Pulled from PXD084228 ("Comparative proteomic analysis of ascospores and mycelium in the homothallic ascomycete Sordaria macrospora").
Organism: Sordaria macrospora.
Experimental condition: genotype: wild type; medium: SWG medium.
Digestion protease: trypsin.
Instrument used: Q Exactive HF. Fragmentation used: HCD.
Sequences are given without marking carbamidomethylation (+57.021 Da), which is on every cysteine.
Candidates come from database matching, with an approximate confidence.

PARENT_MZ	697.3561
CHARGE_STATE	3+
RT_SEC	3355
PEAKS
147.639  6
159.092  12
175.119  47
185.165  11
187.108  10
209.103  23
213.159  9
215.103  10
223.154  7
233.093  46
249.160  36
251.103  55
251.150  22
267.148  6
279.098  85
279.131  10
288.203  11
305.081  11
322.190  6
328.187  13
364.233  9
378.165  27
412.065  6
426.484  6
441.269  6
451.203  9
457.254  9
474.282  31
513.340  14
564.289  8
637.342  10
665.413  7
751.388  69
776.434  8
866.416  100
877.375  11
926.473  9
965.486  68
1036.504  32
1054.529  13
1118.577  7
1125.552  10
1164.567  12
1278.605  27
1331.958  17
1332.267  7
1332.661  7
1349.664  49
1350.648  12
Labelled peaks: 175.119 (y1); 288.203 (y2); 474.282 (y3); 637.342 (y4); 751.388 (y5); 866.416 (y6); 965.486 (y7); 1164.567 (y9); 1278.605 (y10); 1349.664 (y11); 279.098 (b2); 378.165 (b3); 926.473 (b8); 1054.529 (b9); 1125.552 (b10); 457.254 (y3-17); 251.103 (a2); 185.165 (int. VI-28); 187.108 (int. DV-28); 209.103 (int. HA); 213.159 (int. VI); 215.103 (int. DV); 223.154 (int. LH-28); 251.150 (int. LH); 322.190 (int. LHA); 328.187 (int. DVI); 364.233 (int. ILH); 441.269 (int. DVIL); 451.203 (int. HANQ); 159.092 (Imm-W)
Assignment: YDVILHANQAVDNYWIR
Probability correct: 99%
Chemical formula: C96H140N26O27
Cleavages seen: 13 of 16
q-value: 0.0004
Protein: laccase (SMACR_03641, A0A8S8ZFG7)
Position in protein: 323-339
Taxon: Sordaria macrospora